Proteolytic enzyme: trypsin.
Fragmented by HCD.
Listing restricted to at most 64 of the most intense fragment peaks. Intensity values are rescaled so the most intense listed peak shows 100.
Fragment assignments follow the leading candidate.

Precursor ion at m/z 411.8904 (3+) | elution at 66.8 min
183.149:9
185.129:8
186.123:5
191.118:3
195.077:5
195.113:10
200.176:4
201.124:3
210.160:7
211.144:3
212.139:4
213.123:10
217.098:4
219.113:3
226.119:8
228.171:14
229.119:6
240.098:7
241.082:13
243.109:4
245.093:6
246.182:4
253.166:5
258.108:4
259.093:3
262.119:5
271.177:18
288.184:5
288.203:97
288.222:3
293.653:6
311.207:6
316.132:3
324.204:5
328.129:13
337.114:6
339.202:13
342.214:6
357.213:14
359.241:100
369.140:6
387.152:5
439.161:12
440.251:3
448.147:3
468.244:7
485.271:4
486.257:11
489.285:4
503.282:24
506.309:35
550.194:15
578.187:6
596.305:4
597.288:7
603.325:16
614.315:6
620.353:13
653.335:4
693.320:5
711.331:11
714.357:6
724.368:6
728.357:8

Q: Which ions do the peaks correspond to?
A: y2 288.20, y3 359.24, y4 506.31, y5 620.35, b2 228.17, b3 357.21, b4 486.26, b5 614.32, b6 728.36, y2-NH3 271.18, y3-NH3 342.21, y4-NH3 489.29, y5-NH3 603.33, b2-H2O 210.16, b2-NH3 211.14, b3-H2O 339.20, b4-H2O 468.24, b5-H2O 596.31, b5-NH3 597.29, b6-NH3 711.33, a2 200.18, internal-AI 185.13, internal-FA-CO 191.12, internal-VE-CO 201.12, internal-FA 219.11, internal-VE 229.12, internal-EQ-H2O 240.10, internal-EE-H2O 241.08, internal-QN 243.11, internal-EQ 258.11, internal-EE 259.09, internal-NF 262.12, internal-EEQ-H2O 369.14, internal-EEQ 387.15

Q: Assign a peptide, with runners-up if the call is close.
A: KVEEQNFAIR - confident

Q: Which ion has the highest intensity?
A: The ion y3 gives the peak at m/z 359.241; it corresponds to the last 3 residues (AIR), charge 1+.

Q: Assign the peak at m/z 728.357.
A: The annotation at m/z 728.357 is b6, which stands for the first 6 residues (KVEEQN), charge 1+.

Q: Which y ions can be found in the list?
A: y2, y3, y4 and y5.

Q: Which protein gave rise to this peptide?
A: Protein translocase subunit SecA (secA, Q8KD18), residues 754 to 763.